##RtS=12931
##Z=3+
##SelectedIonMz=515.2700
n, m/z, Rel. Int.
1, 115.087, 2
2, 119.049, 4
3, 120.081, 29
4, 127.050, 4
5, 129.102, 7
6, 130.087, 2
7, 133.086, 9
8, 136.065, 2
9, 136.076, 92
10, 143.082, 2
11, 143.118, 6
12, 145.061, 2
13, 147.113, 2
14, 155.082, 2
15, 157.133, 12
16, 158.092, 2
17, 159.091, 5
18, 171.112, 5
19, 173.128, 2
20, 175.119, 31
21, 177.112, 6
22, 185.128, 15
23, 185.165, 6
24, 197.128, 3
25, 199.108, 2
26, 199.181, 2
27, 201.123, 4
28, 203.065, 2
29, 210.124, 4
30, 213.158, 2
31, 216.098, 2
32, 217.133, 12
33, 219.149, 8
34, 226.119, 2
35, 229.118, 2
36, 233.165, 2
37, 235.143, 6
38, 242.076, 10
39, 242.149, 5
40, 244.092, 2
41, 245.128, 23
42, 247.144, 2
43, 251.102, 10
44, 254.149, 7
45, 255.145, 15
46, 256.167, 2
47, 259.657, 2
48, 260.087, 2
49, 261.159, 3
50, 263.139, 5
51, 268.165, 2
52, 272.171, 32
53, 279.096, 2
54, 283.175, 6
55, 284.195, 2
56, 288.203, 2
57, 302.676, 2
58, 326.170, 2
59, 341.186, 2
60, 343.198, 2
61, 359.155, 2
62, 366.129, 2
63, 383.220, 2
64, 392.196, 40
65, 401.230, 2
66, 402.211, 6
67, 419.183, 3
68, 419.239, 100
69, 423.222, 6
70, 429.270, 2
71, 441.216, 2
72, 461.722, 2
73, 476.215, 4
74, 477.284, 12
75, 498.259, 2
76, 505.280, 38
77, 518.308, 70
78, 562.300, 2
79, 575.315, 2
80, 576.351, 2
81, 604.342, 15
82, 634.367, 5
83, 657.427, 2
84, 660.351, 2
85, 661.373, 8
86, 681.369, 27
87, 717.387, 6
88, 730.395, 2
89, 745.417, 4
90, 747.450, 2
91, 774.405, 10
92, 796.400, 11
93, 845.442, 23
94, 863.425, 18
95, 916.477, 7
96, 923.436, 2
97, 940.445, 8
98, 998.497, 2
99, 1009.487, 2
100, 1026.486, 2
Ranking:
#1 PFFLVGSDYVFPR, 0.99
Theoretical neutral mass: 1542.7871 Da | Precursor mass error: +0.7 ppm | Bonds covered: 11 of 12 | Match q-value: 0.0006 | Neutral mass: 1542.788 Da
Fragment matches: 120.081 = imm(F); 127.050 = internal-GS-H2O; 136.076 = imm(Y); 145.061 = internal-GS; 158.092 = y(1)-NH3; 175.119 = y(1); 185.165 = internal-LV-CO; 203.065 = internal-SD; 210.124 = y(3)(2+); 213.158 = internal-LV; 217.133 = a(2); 219.149 = internal-VF-CO; 233.165 = internal-FL-CO; 235.143 = internal-YV-CO; 242.076 = internal-GSD-H2O; 245.128 = b(2); 247.144 = internal-VF; 251.102 = internal-DY-CO; 255.145 = y(2)-NH3; 259.657 = y(4)(2+); 260.087 = internal-GSD; 261.159 = internal-FL; 263.139 = internal-YV; 272.171 = y(2); 279.096 = internal-DY; 341.186 = y(5)(2+); 359.155 = internal-VGSD; 366.129 = internal-SDY; 392.196 = b(3); 401.230 = y(3)-H2O; 402.211 = y(3)-NH3; 419.239 = y(3); 461.722 = y(8)-H2O(2+); 477.284 = a(4); 505.280 = b(4); 518.308 = y(4); 576.351 = a(5); 604.342 = b(5); 661.373 = b(6); 681.369 = y(5); 730.395 = b(7)-H2O; 796.400 = y(6); 863.425 = b(8); 940.445 = y(8); 998.497 = a(9); 1026.486 = b(9)

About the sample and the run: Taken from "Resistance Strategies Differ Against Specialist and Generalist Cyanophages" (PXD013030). Sample details: organism: Synechococcus; treatment: uninfected. Cleavage enzyme: trypsin. Note that the data were acquired on Q Exactive with HCD fragmentation.